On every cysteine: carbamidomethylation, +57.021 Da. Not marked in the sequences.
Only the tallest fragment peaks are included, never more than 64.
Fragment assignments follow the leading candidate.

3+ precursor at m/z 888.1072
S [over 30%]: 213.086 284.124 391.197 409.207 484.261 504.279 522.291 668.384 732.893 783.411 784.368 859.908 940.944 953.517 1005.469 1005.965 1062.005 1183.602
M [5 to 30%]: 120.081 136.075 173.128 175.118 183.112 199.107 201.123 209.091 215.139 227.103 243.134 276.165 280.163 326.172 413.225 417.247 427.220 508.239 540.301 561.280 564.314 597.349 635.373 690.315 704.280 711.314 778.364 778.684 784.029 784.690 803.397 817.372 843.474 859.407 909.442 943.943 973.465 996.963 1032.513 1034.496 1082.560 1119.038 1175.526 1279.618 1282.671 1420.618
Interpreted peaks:
mz,ion
175.118,y1 +R
276.165,y2 +T
413.225,y3 +H
484.261,y4 +A
597.349,y5 +I
668.384,y6 +A
783.411,y7 +D
953.517,y9 +GI
1082.560,y10 +E
1183.602,y11 +T
1282.671,y12 +V
859.407,y16^2+
940.944,y17^2+ +Y
1005.469,y18^2+ +E
1062.005,y19^2+ +L
227.103,b2 +EP
326.172,b3 +V
427.220,b4 +T
540.301,b5 +L
1032.513,b9
973.465,y18-CH4SO^2+
996.963,y18-NH3^2+
209.091,b2-H2O
409.207,b4-H2O
522.291,b5-H2O
635.373,b6-H2O
199.107,a2
173.128,internal VT-CO
183.112,internal VT-H2O
201.123,internal VT
215.139,internal TL
243.134,internal LE
136.075,imm(Y)
859.908,y16^2+ 13C
1005.965,y18^2+ 13C
Candidates:
- EPVTLLEYSM(+15.99)NSVTEGIDAIAHTR, 99%
Elemental formula: C114H184N30O41S
Explained intensity: 57%
From protein: 2-isopropylmalate synthase (AXG93_1200s1730, A0A176WL07)

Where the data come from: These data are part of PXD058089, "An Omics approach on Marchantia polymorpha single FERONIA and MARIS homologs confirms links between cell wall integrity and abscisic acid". Taxonomy: Marchantia polymorpha. The peptides come from proteins digested with trypsin. Fragmentation: HCD; instrument: Q Exactive Plus.